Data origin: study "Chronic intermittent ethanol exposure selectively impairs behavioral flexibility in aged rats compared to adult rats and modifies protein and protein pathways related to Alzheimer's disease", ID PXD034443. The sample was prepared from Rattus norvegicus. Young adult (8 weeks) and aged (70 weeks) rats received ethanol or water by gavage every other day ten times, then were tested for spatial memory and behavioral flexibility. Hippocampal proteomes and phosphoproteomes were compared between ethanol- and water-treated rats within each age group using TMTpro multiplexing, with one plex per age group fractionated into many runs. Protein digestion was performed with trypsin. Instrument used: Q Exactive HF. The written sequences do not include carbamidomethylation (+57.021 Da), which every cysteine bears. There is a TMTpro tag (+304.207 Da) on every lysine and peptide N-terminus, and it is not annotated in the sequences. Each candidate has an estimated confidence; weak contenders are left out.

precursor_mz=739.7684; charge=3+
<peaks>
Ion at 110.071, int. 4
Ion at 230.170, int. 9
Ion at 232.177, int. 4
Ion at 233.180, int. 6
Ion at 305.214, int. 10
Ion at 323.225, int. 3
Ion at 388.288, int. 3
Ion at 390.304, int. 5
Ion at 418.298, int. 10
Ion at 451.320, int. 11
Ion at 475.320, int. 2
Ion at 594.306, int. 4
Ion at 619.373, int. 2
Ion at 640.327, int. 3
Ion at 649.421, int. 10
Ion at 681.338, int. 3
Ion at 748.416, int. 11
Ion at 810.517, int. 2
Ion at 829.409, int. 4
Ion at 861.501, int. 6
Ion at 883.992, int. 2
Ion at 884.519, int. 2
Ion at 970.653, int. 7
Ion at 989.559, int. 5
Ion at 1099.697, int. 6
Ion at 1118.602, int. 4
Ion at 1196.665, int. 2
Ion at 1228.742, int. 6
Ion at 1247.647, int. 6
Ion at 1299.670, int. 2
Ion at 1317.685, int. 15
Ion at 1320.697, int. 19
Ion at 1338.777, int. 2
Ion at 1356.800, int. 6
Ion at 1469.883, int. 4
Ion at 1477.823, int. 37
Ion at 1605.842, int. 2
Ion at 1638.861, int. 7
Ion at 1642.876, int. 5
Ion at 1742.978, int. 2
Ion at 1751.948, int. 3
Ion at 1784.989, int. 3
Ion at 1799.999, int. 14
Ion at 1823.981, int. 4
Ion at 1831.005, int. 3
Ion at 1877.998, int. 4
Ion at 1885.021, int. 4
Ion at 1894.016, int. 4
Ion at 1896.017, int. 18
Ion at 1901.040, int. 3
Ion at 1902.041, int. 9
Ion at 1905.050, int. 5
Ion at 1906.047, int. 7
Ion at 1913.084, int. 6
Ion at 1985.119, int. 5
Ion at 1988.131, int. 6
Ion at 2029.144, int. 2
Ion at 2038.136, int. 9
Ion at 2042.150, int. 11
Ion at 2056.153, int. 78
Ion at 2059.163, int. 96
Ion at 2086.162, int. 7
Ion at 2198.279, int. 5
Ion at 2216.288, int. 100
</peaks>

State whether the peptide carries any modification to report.
None.

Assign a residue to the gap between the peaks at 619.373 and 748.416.
The step is 129.043; glutamate (E) has residue mass 129.043 and matches it.

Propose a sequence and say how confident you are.
IGGSEIQEESKK [99%]

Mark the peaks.
305.214 whole tag, 390.304 a1, 418.298 b1, 451.320 y1, 475.320 b2, 619.373 b4, 748.416 b5, 861.501 b6, 883.992 b11 2+, 970.653 y3, 989.559 b7, 1099.697 y4, 1118.602 b8, 1228.742 y5, 1247.647 b9, 1338.777 y6-H2O, 1356.800 y6, 1469.883 y7, 1742.978 y10, 1799.999 y11